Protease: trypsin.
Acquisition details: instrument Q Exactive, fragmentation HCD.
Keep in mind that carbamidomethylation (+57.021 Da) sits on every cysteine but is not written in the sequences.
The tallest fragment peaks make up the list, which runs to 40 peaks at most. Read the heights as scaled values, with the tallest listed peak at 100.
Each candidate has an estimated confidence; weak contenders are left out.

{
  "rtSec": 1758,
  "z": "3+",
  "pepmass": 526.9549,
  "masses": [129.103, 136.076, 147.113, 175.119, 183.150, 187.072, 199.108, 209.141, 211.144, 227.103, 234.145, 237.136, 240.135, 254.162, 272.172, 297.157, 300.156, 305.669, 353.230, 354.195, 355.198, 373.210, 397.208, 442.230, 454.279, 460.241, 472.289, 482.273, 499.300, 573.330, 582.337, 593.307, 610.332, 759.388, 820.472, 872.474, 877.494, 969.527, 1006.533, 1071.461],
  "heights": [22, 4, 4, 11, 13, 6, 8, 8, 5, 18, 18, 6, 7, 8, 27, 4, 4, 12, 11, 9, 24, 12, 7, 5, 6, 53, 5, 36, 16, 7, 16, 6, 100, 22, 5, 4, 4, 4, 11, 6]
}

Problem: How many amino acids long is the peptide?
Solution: The peptide is 14 residues long.

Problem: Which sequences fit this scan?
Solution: RPVEQPLGEIPEKS [99%]

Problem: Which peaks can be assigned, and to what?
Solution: 183.150 is int PL-28, 187.072 is int GE, 199.108 is int PE-28, 211.144 is int PL, 227.103 is int PE, 234.145 is y2, 237.136 is b2-17, 254.162 is b2, 297.157 is b5-17^2, 300.156 is int LGE, 305.669 is b5^2, 353.230 is b3, 354.195 is b6^2, 355.198 is int PEK, 397.208 is int PLGE, 442.230 is y4-18, 454.279 is a4, 460.241 is y4, 482.273 is b4, 573.330 is y5, 582.337 is a5, 593.307 is b5-17, 610.332 is b5, 759.388 is y7, 820.472 is b7, 872.474 is y8, 877.494 is b8, 969.527 is y9, 1006.533 is b9

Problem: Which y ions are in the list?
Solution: y2, y4, y5, y7, y8 and y9.

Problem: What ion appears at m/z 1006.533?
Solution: The m/z 1006.533 peak is b9, meaning the first 9 residues (RPVEQPLGE), charge 1+.